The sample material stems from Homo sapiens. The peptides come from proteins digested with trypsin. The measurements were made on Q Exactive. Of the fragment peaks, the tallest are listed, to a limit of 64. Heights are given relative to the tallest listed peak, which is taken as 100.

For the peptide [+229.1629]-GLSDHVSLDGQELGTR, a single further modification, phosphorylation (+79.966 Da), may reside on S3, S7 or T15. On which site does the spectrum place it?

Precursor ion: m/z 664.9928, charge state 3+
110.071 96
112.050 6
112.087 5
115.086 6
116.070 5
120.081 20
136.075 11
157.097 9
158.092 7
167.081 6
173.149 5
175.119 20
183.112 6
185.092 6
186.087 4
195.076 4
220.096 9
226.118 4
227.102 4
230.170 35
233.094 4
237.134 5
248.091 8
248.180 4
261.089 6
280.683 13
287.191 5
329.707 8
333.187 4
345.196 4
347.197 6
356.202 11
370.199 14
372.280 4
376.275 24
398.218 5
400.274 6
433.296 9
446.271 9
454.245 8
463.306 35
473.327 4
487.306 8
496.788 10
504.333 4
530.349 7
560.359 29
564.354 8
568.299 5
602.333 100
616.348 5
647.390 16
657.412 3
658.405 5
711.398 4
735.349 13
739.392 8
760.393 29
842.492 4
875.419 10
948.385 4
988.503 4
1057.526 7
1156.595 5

Compatible with b(5)++ at 370.199, b(4) at 602.333 and b(5) at 739.392: S7. Not compatible: S3. Looking at y(4) at 446.271, y(7) at 760.393 and y(8) at 875.419, the match is with S7, not with T15. Site = S7; peptide = [+229.1629]-GLSDHVS[+79.9663]LDGQELGTR.

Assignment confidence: firm, 99%
Peaks accounted for: 110.071 (immonium H) | 112.087 (immonium R-NH3) | 158.092 (y(1)-NH3) | 175.119 (y(1)) | 186.087 (int(GQ)) | 230.170 (tag ion) | 237.134 (int(HV)) | 287.191 (b(1)) | 333.187 (y(3)) | 370.199 (b(5)++) | 372.280 (a(2)) | 400.274 (b(2)) | 446.271 (y(4)) | 454.245 (b(7)-H3PO4++) | 487.306 (b(3)) | 568.299 (b(9)-H3PO4++) | 602.333 (b(4)) | 711.398 (a(5)) | 739.392 (b(5)) | 760.393 (y(7)) | 875.419 (y(8)) | 988.503 (y(9)) | 1057.526 (y(10)-H3PO4) | 1156.595 (y(11)-H3PO4)